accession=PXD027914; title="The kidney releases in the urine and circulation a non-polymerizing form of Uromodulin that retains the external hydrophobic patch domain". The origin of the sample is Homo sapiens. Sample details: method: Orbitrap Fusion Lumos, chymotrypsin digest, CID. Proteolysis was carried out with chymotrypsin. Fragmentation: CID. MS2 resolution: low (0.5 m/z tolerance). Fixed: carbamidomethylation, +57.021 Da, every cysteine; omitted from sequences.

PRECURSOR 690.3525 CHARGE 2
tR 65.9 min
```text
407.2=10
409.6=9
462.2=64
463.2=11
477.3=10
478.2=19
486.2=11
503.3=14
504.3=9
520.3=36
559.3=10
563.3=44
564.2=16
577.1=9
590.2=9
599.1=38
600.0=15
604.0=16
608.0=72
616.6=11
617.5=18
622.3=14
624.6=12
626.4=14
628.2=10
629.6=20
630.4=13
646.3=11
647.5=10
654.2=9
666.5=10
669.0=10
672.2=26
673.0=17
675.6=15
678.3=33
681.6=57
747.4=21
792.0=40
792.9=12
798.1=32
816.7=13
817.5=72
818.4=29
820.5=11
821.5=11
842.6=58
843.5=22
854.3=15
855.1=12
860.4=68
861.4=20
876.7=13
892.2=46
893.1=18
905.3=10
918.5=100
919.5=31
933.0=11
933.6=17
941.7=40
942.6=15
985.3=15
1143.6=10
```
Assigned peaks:
mz,ion
462.2,y4
563.3,y5 +T
860.4,y8 +PSL
520.3,b4
817.5,b7 +PSL
918.5,b8 +T
1143.6,b10 +PQ
608.0,b11^2 +A
503.3,b4-17
681.6,precursor-18^2
463.2,y4+i
564.2,y5+i
818.4,b7+i
861.4,y8+i
919.5,b8+i
Call: KNNYPSLTPQAF
Confidence: firm, 99%
Next best: nothing close
Modifications: none
Calculated mass: 1378.6881 Da
Mass error: +1.7 ppm
From protein: Glypican-3 (GPC3, P51654)
Observed mass: 1378.690 Da
Residues the ladder does not order: K1-Y4, P5-L7, P9-Q10